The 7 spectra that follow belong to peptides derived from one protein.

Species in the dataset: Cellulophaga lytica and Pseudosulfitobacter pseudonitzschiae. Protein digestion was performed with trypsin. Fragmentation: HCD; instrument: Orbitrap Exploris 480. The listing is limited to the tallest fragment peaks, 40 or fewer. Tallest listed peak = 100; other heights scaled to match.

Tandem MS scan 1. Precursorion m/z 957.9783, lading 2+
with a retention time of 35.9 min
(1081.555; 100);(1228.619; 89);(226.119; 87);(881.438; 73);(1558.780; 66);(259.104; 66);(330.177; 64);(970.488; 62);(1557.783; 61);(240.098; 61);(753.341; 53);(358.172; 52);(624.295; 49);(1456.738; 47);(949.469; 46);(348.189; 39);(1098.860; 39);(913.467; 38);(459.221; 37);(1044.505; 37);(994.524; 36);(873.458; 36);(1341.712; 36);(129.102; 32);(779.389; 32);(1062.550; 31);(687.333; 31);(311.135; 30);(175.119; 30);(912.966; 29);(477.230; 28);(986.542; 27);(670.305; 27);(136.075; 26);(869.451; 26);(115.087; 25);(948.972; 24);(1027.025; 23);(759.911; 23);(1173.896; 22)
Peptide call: GSNVTDLFSIKEFENSK 99%
Fragment annotation: 348.189 y3; 477.230 y4; 624.295 y5; 753.341 y6; 881.438 y7; 994.524 y8; 1081.555 y9; 1228.619 y10; 1341.712 y11; 1456.738 y12; 1557.783 y13; 779.389 y13^2; 259.104 b3; 358.172 b4; 459.221 b5; 687.333 b7; 129.102 y1-H2O; 330.177 y3-H2O; 670.305 b7-NH3; 948.972 prec-H2O^2; 949.469 prec-NH3^2; 1558.780 y13 13C

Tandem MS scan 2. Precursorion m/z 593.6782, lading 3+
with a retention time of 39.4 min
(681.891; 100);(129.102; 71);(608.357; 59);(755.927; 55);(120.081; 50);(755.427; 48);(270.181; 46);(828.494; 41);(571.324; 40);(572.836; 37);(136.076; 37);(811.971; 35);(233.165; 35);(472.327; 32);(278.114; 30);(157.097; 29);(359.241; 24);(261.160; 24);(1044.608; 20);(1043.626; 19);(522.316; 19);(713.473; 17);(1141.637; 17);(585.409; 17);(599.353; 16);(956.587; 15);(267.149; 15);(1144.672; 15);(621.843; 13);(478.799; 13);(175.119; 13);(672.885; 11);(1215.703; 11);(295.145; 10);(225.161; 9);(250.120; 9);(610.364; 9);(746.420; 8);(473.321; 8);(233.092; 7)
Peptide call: GVLFFATSKDQLLAIR 99%
Fragment annotation: 175.119 y1; 359.241 y3; 472.327 y4; 585.409 y5; 713.473 y6; 828.494 y7; 956.587 y8; 478.799 y8^2; 1043.626 y9; 522.316 y9^2; 1144.672 y10; 572.836 y10^2; 1215.703 y11; 608.357 y11^2; 681.891 y12^2; 755.427 y13^2; 811.971 y14^2; 157.097 b2; 270.181 b3; 746.420 b14^2; 599.353 y11-H2O^2; 672.885 y12-H2O^2; 129.102 a2; 233.165 LF-CO internal; 261.160 LF internal; 267.149 FF-CO internal; 295.145 FF internal; 120.081 Imm-F; 755.927 y13^2 13C

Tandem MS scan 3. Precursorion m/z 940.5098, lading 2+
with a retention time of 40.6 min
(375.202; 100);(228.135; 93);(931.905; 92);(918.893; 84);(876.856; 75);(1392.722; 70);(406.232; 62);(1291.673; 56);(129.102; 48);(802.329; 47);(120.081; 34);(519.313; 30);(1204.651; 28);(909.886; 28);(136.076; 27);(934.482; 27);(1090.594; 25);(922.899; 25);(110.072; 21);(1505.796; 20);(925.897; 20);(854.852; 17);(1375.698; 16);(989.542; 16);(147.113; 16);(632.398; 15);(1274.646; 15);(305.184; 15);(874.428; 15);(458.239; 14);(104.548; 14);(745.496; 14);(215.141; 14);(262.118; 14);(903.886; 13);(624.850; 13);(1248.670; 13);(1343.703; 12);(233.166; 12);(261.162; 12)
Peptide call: INFLTSNTEDLLITTGK 99%
Fragment annotation: 147.113 y1; 305.184 y3; 406.232 y4; 519.313 y5; 632.398 y6; 745.496 y7; 989.542 y9; 1090.594 y10; 1204.651 y11; 1291.673 y12; 1392.722 y13; 1505.796 y14; 228.135 b2; 375.202 b3; 129.102 y1-H2O; 1274.646 y12-NH3; 1375.698 y13-NH3; 874.428 b8-NH3; 1343.703 b12-H2O; 215.141 LT internal; 233.166 FL-CO internal; 261.162 FL internal; 262.118 NF internal; 120.081 Imm-F

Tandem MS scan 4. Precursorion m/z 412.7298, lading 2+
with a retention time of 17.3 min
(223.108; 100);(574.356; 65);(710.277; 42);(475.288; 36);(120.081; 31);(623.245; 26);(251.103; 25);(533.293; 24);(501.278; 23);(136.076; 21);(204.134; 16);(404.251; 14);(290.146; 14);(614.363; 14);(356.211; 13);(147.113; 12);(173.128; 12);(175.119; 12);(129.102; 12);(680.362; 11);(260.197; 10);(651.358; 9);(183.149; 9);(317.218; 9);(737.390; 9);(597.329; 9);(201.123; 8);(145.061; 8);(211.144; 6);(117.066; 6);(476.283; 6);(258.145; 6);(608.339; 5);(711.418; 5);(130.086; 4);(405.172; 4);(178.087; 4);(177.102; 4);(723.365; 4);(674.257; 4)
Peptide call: SYVASLGK 99%
Fragment annotation: 147.113 y1; 204.134 y2; 317.218 y3; 404.251 y4; 475.288 y5; 574.356 y6; 251.103 b2; 129.102 y1-H2O; 130.086 y1-NH3; 223.108 a2; 173.128 SL-CO internal; 201.123 SL internal; 258.145 VAS internal; 136.076 Imm-Y

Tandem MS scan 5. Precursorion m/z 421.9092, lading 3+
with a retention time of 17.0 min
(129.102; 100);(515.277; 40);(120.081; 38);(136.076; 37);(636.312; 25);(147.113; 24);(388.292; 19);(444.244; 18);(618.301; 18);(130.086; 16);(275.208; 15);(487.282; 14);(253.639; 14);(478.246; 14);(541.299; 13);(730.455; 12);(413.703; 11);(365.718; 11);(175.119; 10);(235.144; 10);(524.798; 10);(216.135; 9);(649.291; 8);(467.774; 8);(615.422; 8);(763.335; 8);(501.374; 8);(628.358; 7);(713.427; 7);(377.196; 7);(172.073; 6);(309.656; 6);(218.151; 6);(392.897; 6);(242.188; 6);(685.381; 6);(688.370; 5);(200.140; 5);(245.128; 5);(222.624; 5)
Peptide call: SKNGFDNLIKK 99%
Fragment annotation: 147.113 y1; 275.208 y2; 388.292 y3; 501.374 y4; 615.422 y5; 730.455 y6; 467.774 y8^2; 524.798 y9^2; 392.897 y10^3; 216.135 b2; 649.291 b6; 763.335 b7; 129.102 y1-H2O; 130.086 y1-NH3; 713.427 y6-NH3; 120.081 Imm-F

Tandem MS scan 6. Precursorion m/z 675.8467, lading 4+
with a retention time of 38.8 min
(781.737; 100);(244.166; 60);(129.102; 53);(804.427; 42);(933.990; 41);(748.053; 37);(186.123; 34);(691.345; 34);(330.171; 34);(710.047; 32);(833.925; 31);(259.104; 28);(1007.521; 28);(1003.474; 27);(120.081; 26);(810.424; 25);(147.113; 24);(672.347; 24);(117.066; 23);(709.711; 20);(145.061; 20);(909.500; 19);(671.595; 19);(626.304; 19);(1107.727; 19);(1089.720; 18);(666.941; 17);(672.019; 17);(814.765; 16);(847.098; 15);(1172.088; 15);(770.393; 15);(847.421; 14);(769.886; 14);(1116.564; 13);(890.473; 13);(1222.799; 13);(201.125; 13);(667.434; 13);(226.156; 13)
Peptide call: GSNVTDLFSIKEFENSKIGQEMVK 99%
Fragment annotation: 147.113 y1; 691.345 y6; 804.427 y7; 769.886 y13^2; 833.925 y14^2; 890.473 y15^2; 933.990 y16^2; 1007.521 y17^2; 672.019 y17^3; 709.711 y18^3; 748.053 y19^3; 1172.088 y20^2; 781.737 y20^3; 814.765 y21^3; 145.061 b2; 259.104 b3; 129.102 y1-H2O; 1116.564 y10-NH3; 117.066 a2; 671.595 prec-NH3^4; 201.125 VT internal; 120.081 Imm-F; 672.347 y17^3 13C; 710.047 y18^3 13C; 770.393 y13^2 13C

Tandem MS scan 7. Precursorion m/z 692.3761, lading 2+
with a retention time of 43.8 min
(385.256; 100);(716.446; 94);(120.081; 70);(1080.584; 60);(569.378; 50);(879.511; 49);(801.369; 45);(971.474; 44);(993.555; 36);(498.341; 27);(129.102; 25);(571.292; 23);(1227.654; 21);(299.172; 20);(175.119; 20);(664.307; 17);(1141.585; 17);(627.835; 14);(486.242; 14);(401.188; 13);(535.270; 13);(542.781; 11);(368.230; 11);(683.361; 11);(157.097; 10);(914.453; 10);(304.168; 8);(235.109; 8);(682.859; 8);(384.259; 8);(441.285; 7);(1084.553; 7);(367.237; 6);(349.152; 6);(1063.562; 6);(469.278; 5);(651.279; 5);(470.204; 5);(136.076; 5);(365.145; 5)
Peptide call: GVFSNYFAIPLR 99%
Fragment annotation: 175.119 y1; 385.256 y3; 498.341 y4; 569.378 y5; 716.446 y6; 879.511 y7; 993.555 y8; 1080.584 y9; 1227.654 y10; 157.097 b2; 304.168 b3; 368.230 y3-NH3; 1063.562 y9-NH3; 651.279 b6-NH3; 129.102 a2; 235.109 FS internal; 349.152 FSN internal; 365.145 SNY internal; 120.081 Imm-F; 136.076 Imm-Y

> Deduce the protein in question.
DUF4836 family protein (Celly_1263, F0RGR2, Cellulophaga lytica).

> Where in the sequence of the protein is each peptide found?
GSNVTDLFSIKEFENSK (38-54), GSNVTDLFSIKEFENSKIGQEMVK (38-61), GVFSNYFAIPLR (94-105), SKNGFDNLIKK (106-116), SYVASLGK (284-291), GVLFFATSKDQLLAIR (533-548), INFLTSNTEDLLITTGK (595-611).

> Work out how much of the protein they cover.
The covered part amounts to 88 of 646 residues (14%).